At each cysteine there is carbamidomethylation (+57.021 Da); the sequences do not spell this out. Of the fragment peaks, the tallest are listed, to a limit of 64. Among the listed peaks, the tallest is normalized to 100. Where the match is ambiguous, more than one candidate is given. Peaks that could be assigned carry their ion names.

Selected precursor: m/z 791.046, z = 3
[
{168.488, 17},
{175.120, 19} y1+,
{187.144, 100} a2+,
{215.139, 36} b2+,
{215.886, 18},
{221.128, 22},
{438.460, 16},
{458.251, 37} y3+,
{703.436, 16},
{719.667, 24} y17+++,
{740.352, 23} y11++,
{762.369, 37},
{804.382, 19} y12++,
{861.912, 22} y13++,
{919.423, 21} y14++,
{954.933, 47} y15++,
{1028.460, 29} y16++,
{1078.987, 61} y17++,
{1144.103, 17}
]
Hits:
  TITFADDKETVYEREDWPR, probability 99%
Chemical formula: C105H155N27O36
Theoretical neutral mass: 2370.1128 Da
Matched intensity: 75%
Bond coverage: 9 of 18
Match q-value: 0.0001
Precursor neutral mass: 2370.116 Da
Order not fixed by the main ion series: T1-I2, E9-D16, W17-P18

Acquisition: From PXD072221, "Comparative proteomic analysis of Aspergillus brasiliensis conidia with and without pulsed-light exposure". The specimen is from Aspergillus brasiliensis CBS 101740. Proteins were digested with trypsin. Source instrument: Q Exactive HF.